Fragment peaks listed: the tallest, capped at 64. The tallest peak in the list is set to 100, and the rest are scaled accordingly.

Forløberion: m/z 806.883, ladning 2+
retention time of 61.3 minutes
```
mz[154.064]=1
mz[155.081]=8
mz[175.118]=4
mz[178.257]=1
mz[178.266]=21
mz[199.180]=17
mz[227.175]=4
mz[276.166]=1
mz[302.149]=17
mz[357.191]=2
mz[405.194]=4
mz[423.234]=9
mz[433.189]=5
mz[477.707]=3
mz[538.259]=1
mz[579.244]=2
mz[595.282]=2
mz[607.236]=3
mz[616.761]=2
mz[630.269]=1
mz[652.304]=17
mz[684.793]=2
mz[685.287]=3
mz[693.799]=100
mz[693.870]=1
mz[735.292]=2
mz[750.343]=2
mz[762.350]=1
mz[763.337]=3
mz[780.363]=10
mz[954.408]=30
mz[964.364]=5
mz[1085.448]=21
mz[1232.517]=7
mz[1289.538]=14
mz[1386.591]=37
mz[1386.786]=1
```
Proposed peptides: {"IIPGFMC(+71.04)QGGDFTR": "90%"}
Mods: propionamide on C7
Theoretical neutral mass: 1611.7538 Da
Matched intensity: 89%
Backbone bonds with an ion: 13 of 13
Precursor neutral mass: 1611.751 Da
Ions assigned:
```
mz[154.064]=1 [?]
mz[155.081]=8 [int PG]
mz[175.118]=4 [y1]
mz[178.257]=1 [?]
mz[178.266]=21 [?]
mz[199.180]=17 [a2]
mz[227.175]=4 [b2]
mz[276.166]=1 [y2]
mz[302.149]=17 [int PGF]
mz[357.191]=2 [?]
mz[405.194]=4 [?]
mz[423.234]=9 [y3]
mz[433.189]=5 [int PGFM]
mz[477.707]=3 [y8 2+]
mz[538.259]=1 [y4]
mz[579.244]=2 [?]
mz[595.282]=2 [y5]
mz[607.236]=3 [int PGFMC(+71.04)]
mz[616.761]=2 [y10 2+]
mz[630.269]=1 [?]
mz[652.304]=17 [y6]
mz[684.793]=2 [y12-H2O 2+]
mz[685.287]=3 [y12-NH3 2+]
mz[693.799]=100 [y12 2+]
mz[693.870]=1 [?]
mz[735.292]=2 [int PGFMC(+71.04)Q]
mz[750.343]=2 [y13 2+]
mz[762.350]=1 [y7-H2O]
mz[763.337]=3 [y7-NH3]
mz[780.363]=10 [y7]
mz[954.408]=30 [y8]
mz[964.364]=5 [?]
mz[1085.448]=21 [y9]
mz[1232.517]=7 [y10]
mz[1289.538]=14 [y11]
mz[1386.591]=37 [y12]
mz[1386.786]=1 [?]
```

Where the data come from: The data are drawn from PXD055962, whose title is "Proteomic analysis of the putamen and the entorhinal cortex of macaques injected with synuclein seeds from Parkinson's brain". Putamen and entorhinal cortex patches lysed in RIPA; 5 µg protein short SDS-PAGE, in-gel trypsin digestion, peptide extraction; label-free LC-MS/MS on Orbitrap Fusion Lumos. Recorded for this sample: organism: Papio (baboon). Proteolysis: trypsin. Setup: Orbitrap Fusion Lumos, HCD.